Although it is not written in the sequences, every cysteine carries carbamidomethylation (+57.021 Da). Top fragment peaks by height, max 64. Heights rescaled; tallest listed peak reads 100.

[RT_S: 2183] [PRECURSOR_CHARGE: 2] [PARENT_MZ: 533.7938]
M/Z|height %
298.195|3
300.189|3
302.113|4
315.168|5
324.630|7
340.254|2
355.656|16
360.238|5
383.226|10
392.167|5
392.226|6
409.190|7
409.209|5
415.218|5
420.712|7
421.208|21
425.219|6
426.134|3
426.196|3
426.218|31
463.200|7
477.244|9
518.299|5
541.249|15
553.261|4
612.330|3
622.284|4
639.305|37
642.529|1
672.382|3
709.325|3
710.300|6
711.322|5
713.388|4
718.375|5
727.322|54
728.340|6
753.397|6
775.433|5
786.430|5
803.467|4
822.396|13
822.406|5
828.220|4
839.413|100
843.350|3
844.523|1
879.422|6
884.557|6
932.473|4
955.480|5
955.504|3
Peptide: IIIWDHNR
Probability correct: 99%
Molecular formula: C49H75N15O12 | Calculated monoisotopic mass: 1065.5720 Da | Species: Flavobacterium johnsoniae | Precursor neutral mass: 1065.573 Da
Ion assignments: b3 at 340.254 | y5-17^2+ at 355.656 | y3-17 at 409.190 | y6^2+ at 420.712 | y3 at 426.218 | y7^2+ at 477.244 | y4 at 541.249 | y5-18 at 709.325 | y5-17 at 710.300 | y5 at 727.322 | y6-18 at 822.396

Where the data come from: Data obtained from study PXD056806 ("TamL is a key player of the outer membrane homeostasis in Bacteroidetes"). The biological material was derived from Flavobacterium johnsoniae. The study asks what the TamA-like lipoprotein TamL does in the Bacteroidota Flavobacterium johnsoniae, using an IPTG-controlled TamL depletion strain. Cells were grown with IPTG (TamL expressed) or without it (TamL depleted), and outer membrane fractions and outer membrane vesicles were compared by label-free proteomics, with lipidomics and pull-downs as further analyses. Recorded for this sample: medium: CYE medium. Peptides were produced with trypsin as the protease. The measurements were made on timsTOF Pro.